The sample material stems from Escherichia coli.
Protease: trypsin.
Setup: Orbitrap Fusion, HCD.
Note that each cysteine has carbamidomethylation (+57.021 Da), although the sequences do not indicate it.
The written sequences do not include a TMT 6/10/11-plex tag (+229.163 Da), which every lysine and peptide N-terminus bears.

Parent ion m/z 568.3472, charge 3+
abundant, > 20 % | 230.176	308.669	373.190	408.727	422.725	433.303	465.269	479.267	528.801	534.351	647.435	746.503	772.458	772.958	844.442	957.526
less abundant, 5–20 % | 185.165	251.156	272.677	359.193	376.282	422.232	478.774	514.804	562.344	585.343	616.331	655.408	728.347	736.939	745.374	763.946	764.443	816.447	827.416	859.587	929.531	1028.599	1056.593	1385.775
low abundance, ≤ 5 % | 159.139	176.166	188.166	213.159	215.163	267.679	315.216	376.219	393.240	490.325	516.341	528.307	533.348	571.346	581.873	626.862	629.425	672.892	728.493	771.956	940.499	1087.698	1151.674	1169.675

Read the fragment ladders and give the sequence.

The precursor has m/z 568.3472 and charge 3+, which gives a neutral mass of 1702.020 Da.

y ions: C-terminus first, starting mass water plus a proton (19.018):
y1 376.282: +357.264 = K(+229.16)
y2 433.303: +57.021 = G
y3 534.351: +101.048 = T
y4 647.435: +113.084 = L/I
y5 746.503: +99.068 = V
y6 859.587: +113.084 = L/I
y8 1087.698: +228.111 = a gap consistent with D + L/I, or E + V, or M + P
From the last y ion to the whole peptide (MH+): 615.33 = a gap that this step does not resolve

Start at 1.007 (a proton) and follow the b series from the N-terminus:
b(n) 616.331: +615.324 = a gap that this step does not resolve
b(n) 745.374: +129.043 = E
b(n) 844.442: +99.068 = V
b(n) 957.526: +113.084 = L/I
b(n) 1056.593: +99.067 = V
b(n) 1169.675: +113.082 = L/I
From the final b ion to the full peptide (MH+, water subtracted): 515.34 = a gap that this step does not resolve

The steps fix [gap 615.324]EVLVLTGK, where a mass stands for residues that they leave open. Read L as L or I.

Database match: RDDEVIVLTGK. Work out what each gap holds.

Gap 615.324 -> (tmt)-RDD (615.318)
Peptide mass: 1702.003 Da (calculated).

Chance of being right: 0.99
Identified fragments:
- 185.165: int. VI-CO
- 213.159: int. VI
- 251.156: b2^2+
- 267.679: y3^2+
- 308.669: b3^2+
- 315.216: y4-H2O^2+
- 373.190: b4^2+
- 376.282: y1
- 422.725: b5^2+
- 433.303: y2
- 479.267: b6^2+
- 516.341: y3-H2O
- 528.801: b7^2+
- 534.351: y3
- 562.344: precursor-H2O^3+
- 585.343: b8^2+
- 616.331: b3
- 626.862: b9-H2O^2+
- 629.425: y4-H2O
- 647.435: y4
- 728.347: b4-NH3
- 728.493: y5-H2O
- 745.374: b4
- 746.503: y5
- 816.447: a5
- 827.416: b5-NH3
- 844.442: b5
- 859.587: y6
- 929.531: a6
- 940.499: b6-NH3
- 957.526: b6
- 1028.599: a7
- 1056.593: b7
- 1087.698: y8
- 1151.674: b8-H2O
- 1169.675: b8